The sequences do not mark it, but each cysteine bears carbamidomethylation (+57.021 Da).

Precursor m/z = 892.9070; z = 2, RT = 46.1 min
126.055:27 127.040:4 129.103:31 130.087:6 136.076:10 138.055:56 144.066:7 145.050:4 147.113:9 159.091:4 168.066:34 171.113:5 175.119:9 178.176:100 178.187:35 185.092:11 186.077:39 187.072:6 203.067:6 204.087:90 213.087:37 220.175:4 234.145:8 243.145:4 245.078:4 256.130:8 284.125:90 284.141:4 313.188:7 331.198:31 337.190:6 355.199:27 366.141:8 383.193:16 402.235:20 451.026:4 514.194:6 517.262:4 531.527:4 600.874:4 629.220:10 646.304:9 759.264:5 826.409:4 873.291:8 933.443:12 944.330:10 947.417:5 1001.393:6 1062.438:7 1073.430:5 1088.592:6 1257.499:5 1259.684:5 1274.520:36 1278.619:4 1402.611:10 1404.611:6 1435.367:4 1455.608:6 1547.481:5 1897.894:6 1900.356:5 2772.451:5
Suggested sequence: PDAVKPDDWDEDAPSK (99%)
Mods: none; Monoisotopic mass: 1783.7901 Da; Mass error: +5.2 ppm; Share of listed intensity explained: 41%; Bond coverage: 12 of 15; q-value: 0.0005; Protein match: Calnexin (Canx, P35564); Residues: 297-312; Protein's organism: Mus musculus; Neutral mass: 1783.799 Da; Specificity: one end was not made by the enzyme; Order not fixed by the main ion series: P1-D2, P6-D7, W9-D10
Peak annotations: 129.103 y1-H2O; 130.087 y1-NH3; 147.113 y1; 159.091 immonium W; 185.092 a2; 213.087 b2; 234.145 y2; 256.130 a3; 284.125 b3; 313.188 y3-H2O; 331.198 y3; 355.199 a4; 383.193 b4; 402.235 y4; 514.194 int. PDDW; 517.262 y5; 629.220 int. PDDWD; 646.304 y6; 947.417 y8; 1062.438 y9; 1257.499 y11-NH3; 1274.520 y11; 1402.611 y12

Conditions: Sample conditions: organism: Mus musculus; material: brain; treatment: fucosidase. Protein digestion was performed with trypsin. For these measurements the instrument was Orbitrap Fusion Lumos and fragmentation was done by HCD.